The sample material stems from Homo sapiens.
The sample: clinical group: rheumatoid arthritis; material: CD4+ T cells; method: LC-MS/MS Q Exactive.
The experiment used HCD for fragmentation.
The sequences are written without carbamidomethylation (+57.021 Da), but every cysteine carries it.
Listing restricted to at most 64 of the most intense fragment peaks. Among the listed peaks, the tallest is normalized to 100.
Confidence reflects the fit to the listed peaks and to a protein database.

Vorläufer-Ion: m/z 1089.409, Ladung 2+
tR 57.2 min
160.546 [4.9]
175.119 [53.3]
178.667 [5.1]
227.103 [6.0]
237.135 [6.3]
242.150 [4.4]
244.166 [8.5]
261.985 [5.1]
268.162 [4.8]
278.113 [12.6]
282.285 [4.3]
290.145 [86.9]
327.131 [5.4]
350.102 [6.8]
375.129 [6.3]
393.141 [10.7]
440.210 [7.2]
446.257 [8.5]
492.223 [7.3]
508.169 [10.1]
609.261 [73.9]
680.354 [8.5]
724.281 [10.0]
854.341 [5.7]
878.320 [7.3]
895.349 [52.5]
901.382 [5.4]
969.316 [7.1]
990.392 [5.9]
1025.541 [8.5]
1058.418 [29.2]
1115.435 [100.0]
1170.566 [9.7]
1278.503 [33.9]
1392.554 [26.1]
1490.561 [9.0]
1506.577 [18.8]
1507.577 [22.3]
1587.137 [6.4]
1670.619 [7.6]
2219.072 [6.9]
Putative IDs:
1) DDYGGYNNYGYGNDGFDDR picked at isotope +1 (85%)
Calculated monoisotopic mass: 2175.8042 Da
From protein: Heterogeneous nuclear ribonucleoprotein H3 (HNRNPH3, P31942)
Location: 151-169
Ion assignments:
160.546 [4.9] [unknown]
175.119 [53.3] [y1]
178.667 [5.1] [unknown]
227.103 [6.0] [unknown]
237.135 [6.3] [unknown]
242.150 [4.4] [unknown]
244.166 [8.5] [unknown]
261.985 [5.1] [unknown]
268.162 [4.8] [unknown]
278.113 [12.6] [internal YN]
282.285 [4.3] [unknown]
290.145 [86.9] [y2]
327.131 [5.4] [unknown]
350.102 [6.8] [unknown]
375.129 [6.3] [unknown]
393.141 [10.7] [internal DYGG]
440.210 [7.2] [unknown]
446.257 [8.5] [unknown]
492.223 [7.3] [unknown]
508.169 [10.1] [b5]
609.261 [73.9] [y5]
680.354 [8.5] [unknown]
724.281 [10.0] [y6]
854.341 [5.7] [unknown]
878.320 [7.3] [y8-NH3]
895.349 [52.5] [y8]
901.382 [5.4] [unknown]
969.316 [7.1] [unknown]
990.392 [5.9] [unknown]
1025.541 [8.5] [unknown]
1058.418 [29.2] [y9]
1115.435 [100.0] [y10]
1170.566 [9.7] [unknown]
1278.503 [33.9] [y11]
1392.554 [26.1] [y12]
1490.561 [9.0] [unknown]
1506.577 [18.8] [y13]
1507.577 [22.3] [y13 iso1]
1587.137 [6.4] [unknown]
1670.619 [7.6] [unknown]
2219.072 [6.9] [unknown]